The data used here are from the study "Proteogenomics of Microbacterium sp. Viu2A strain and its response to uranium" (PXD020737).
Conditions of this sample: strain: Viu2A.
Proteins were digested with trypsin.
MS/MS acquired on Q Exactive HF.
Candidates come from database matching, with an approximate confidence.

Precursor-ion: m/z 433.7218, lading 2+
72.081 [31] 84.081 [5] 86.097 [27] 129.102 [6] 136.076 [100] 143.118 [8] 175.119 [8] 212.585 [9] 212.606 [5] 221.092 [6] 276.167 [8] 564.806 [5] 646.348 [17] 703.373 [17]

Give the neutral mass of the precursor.
The m/z less the proton mass (1.00728), all multiplied by 2, is 865.429 Da.

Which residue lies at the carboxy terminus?
R, arginine.

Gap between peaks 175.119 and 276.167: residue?
Gap: 101.048 | Match: threonine (T) | Residue mass: 101.048

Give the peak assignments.
mz,ion
175.119,y1 +R
276.167,y2 +T
646.348,y6
703.373,y7 +G
221.092,b2 +YG
86.097,Imm-L/I
136.076,Imm-Y

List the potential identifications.
YGGALETR (secure, 99%)

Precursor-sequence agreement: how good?
The error is -0.4 ppm relative to the theoretical m/z of 433.7220.

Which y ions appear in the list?
y1, y2, y6 and y7.

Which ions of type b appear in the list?
b2.